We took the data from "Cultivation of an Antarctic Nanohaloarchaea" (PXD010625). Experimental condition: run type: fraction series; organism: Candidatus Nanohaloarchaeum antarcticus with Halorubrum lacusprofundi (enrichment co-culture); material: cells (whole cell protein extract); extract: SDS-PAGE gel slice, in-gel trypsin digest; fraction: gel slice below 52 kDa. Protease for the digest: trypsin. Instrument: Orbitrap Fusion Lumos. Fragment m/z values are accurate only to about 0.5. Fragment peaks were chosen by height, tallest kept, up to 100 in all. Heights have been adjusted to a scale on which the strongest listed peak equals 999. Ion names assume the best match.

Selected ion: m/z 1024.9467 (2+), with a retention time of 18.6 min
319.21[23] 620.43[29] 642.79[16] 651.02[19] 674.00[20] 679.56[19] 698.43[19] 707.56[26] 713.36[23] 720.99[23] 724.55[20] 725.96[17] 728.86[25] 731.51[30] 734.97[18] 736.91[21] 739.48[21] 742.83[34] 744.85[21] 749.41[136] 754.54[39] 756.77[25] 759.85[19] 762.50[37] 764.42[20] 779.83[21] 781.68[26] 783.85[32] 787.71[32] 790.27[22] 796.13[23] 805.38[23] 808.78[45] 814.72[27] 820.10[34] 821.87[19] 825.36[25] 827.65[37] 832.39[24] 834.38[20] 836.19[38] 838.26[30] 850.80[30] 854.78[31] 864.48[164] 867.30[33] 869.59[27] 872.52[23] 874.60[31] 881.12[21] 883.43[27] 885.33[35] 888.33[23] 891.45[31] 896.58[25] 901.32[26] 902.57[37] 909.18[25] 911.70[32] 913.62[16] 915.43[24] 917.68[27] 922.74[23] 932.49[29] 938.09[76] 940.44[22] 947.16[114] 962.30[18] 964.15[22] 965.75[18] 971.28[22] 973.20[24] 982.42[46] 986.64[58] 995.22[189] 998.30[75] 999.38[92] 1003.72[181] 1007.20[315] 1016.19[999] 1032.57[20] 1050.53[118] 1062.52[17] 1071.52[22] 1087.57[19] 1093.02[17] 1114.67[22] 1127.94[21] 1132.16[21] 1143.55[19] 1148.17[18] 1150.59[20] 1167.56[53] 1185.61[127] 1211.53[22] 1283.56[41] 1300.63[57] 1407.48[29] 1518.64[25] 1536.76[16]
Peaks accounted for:
319.21,y3 +GSR
620.43,y6 +ATE
749.41,y7 +E
864.48,y8 +D
1050.53,y10 +AD
947.16,y19++
713.36,b6
999.38,b10
1185.61,b12 +AD
1300.63,b13 +D
731.51,y7-H2O
1518.64,y16-H2O
982.42,b10-NH3
1167.56,b12-H2O
1283.56,b13-NH3
1016.19,prec-H2O++
Candidates: {"RAEREAGGGDADDEATEGSR": 0.99}
Modified residues: none; Elemental formula: C77H125N29O37; Intensity explained: 42%; Cleavages seen: 7 of 19; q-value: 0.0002; Measured neutral mass: 2047.879 Da